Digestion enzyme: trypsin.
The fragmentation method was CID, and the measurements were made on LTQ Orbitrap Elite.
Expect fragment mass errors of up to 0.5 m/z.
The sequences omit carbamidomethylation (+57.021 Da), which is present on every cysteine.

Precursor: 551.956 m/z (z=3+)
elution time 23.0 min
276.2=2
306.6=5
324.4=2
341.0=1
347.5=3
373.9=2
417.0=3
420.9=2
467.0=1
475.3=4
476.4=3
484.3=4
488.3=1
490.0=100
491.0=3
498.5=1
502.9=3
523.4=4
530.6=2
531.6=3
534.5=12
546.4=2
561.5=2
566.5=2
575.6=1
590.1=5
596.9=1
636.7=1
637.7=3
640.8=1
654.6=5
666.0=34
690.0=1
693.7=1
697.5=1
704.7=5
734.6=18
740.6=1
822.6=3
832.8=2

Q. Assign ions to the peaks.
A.
- y2, 276.2
- y6, 704.7
- y7^2, 417.0
- y12^2, 637.7
- y13^2, 666.0
- y14^2, 734.6
- y14^3, 490.0
- b3, 324.4
- b6, 523.4
- b9, 822.6
- b12^2, 590.1
- b13^2, 654.6
- prec-H2O^3, 546.4

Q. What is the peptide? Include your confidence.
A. SVHGAALGEKEVEATR [almost certain]

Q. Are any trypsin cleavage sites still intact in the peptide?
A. Missed after K10; count 1.